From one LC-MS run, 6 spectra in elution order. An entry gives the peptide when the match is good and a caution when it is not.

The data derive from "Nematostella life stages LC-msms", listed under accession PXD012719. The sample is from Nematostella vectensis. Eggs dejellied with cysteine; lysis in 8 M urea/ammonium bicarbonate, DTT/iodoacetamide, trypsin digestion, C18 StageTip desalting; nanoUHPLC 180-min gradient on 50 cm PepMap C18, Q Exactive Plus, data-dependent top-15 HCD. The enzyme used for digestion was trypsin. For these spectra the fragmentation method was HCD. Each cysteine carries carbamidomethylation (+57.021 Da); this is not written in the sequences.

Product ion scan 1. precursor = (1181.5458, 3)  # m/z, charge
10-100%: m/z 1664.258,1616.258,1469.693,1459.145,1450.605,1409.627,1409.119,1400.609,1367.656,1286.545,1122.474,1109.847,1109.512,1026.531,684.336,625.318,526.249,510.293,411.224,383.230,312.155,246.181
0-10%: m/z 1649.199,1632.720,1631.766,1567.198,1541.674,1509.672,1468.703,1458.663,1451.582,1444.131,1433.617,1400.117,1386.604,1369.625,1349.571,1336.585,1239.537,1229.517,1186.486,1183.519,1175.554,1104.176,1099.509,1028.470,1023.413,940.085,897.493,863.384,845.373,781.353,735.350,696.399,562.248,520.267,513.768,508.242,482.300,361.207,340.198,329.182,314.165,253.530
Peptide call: DVPVDVVPN(deam)KDGTYSCYYTPEDEGRHSVDVK picked at isotope +1 (confidence 80%); DVPVDVVPNKDGTYSCYYTPEDEGRHSVDVK picked at isotope +2 (confidence 10%)
Annotated peaks, taking the likeliest candidate: b(3) = 312.155; y(24)++ = 1409.627; b(4) = 411.224; y(12) = 1367.656; y(29)+++ = 1109.847; b(6) = 625.318; internal-PVDVV = 510.293; a(4) = 383.230; y(2) = 246.181; b(5) = 526.249; y(9) = 1026.531; y(24)-H2O++ = 1400.609; y(25)++ = 1459.145; y(12)++ = 684.336; y(29)++ = 1664.258; y(14) = 1631.766; y(9)++ = 513.768; y(13) = 1468.703; b(27)++ = 1541.674; y(21)++ = 1239.537; y(3) = 361.207; y(8) = 897.493; b(5)-H2O = 508.242

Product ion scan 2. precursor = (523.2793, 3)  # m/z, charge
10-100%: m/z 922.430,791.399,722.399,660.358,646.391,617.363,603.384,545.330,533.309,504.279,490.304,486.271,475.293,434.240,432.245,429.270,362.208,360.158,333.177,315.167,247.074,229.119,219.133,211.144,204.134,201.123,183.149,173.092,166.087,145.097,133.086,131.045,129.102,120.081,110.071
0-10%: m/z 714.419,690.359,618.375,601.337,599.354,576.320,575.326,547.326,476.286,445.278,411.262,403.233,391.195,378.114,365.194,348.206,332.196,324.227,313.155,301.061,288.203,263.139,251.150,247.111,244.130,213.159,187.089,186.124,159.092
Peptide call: (carb)-KYVVIMMDIVEGK (confidence 65%); K(carb)YVVIMMDIVEGK (confidence 10%)
Annotated peaks, taking the likeliest candidate: y(2) = 204.134; y(6) = 660.358; y(7) = 791.399; y(4) = 432.245; y(3)-H2O = 315.167; y(3) = 333.177; b(5) = 646.391; y(1)-H2O = 129.102; b(4) = 533.309; b(3) = 434.240; y(5) = 545.330; internal-YVV = 362.208; internal-YVVI = 475.293; y(8) = 922.430; internal-MDI = 360.158; internal-MMD = 378.114; y(12)-NH3++ = 690.359; y(2)-H2O = 186.124

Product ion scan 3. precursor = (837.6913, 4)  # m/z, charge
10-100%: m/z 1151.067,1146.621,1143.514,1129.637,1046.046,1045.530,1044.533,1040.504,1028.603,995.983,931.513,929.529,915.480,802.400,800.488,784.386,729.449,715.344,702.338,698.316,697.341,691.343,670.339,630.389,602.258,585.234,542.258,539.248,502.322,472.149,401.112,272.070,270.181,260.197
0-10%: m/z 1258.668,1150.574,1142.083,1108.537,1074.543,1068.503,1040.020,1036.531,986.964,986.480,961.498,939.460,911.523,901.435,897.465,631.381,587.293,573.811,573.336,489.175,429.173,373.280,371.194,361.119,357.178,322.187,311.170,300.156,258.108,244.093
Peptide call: QCEALLGQQDLFLSKEEVGATVEAVQELIK picked at isotope +2 (confidence 90%)
Backbone bonds with an ion: 13 of 29
Annotated peaks: y(8) = 929.529; y(7) = 800.488; y(6) = 729.449; b(4)-NH3 = 472.149; b(6) = 715.344; y(5) = 630.389; b(5)-NH3 = 585.234; y(9) = 1028.603; y(4) = 502.322; b(5) = 602.258; b(6)-NH3 = 698.316; b(21)-NH3++ = 1151.067; b(2)-NH3 = 272.070; y(10) = 1129.637; b(6)-H2O = 697.341; b(3)-NH3 = 401.112; y(2) = 260.197; b(10) = 1143.514; internal-GQQD = 429.173; internal-QE = 258.108; internal-QDL = 357.178; y(3) = 373.280; b(21)-H2O++ = 1150.574; internal-QD = 244.093; b(17)-H2O++ = 986.480; b(4) = 489.175; internal-QEL = 371.194; internal-CEA = 361.119; y(8)-H2O = 911.523; internal-VEA = 300.156; b(17)-NH3++ = 986.964

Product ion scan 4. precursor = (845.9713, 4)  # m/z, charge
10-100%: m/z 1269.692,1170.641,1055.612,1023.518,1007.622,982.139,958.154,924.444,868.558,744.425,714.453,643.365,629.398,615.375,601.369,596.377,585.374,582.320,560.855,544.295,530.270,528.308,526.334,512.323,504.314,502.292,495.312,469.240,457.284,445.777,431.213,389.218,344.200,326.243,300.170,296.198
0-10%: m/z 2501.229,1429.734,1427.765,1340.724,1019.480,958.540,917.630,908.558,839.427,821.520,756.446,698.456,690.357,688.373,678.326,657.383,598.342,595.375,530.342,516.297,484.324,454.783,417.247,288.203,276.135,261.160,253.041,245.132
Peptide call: LANKVPVVSVIAIMGTTEESAVDPLTDVIELR picked at isotope +1 (confidence 99%)
Backbone bonds with an ion: 16 of 31
Annotated peaks: y(9) = 1055.612; y(10) = 1170.641; b(11)++ = 560.855; b(10)-H2O++ = 495.312; b(12)++ = 596.377; y(9)++ = 528.308; b(5) = 526.334; y(6) = 744.425; y(11) = 1269.692; b(10) = 1007.622; y(5) = 629.398; internal-VPV = 296.198; b(9)-H2O++ = 445.777; b(10)++ = 504.314; y(4)-H2O = 512.323; y(13) = 1427.765; y(2) = 288.203; y(12) = 1340.724; b(9) = 908.558; b(9)++ = 454.783; y(8) = 958.540; y(3) = 417.247; internal-IM = 245.132; b(8) = 821.520

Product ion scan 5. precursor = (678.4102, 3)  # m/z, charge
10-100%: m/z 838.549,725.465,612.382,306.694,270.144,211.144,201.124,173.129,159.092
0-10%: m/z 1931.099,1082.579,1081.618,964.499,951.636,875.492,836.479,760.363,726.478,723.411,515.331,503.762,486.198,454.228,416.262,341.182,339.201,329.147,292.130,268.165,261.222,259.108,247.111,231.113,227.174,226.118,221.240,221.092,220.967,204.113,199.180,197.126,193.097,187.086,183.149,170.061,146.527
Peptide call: SLSAPLQDLGVLIIPVALGR picked at isotope +1 (confidence 85%)
Backbone bonds with an ion: 7 of 19
Annotated peaks: y(6) = 612.382; y(7) = 725.465; a(2) = 173.129; y(8) = 838.549; b(2) = 201.124; y(6)++ = 306.694; internal-PL = 211.144; b(3)-H2O = 270.144; internal-LI-CO = 199.180; internal-PL-CO = 183.149; internal-LI = 227.174; internal-PLQD = 454.228; y(4) = 416.262; internal-PLQ = 339.201; y(9) = 951.636; b(4)-H2O = 341.182; y(5) = 515.331; internal-PVA = 268.165; b(10)-H2O = 964.499; internal-PV = 197.126

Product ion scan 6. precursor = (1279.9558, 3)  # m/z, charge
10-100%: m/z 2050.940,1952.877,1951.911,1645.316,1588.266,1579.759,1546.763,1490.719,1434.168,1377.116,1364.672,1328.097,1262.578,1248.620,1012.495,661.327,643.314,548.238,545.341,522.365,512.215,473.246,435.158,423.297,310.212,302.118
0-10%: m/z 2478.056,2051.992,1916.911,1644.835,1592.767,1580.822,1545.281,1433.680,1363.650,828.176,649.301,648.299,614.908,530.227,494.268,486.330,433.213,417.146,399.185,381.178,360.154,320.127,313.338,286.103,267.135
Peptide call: LDSTMLPVLLVMEDDIVETETQDTQEMVDRLEK picked at isotope +2 (confidence 90%)
Backbone bonds with an ion: 10 of 32
Annotated peaks: y(27)++ = 1588.266; b(5) = 548.238; internal-LPVL = 423.297; y(4) = 545.341; y(23)++ = 1377.116; internal-LVME = 473.246; y(16) = 1951.911; b(6)-H2O = 643.314; b(6) = 661.327; y(27)-NH3++ = 1579.759; internal-STM-H2O = 302.118; y(17) = 2050.940; y(10) = 1248.620; internal-PVLLV = 522.365; internal-LPV = 310.212; internal-DSTM = 435.158; y(11) = 1363.650; y(13) = 1592.767; y(28)++ = 1644.835; b(5)-H2O = 530.227; b(4)-H2O = 399.185; y(24)++ = 1433.680; internal-STML = 433.213; internal-STM = 320.127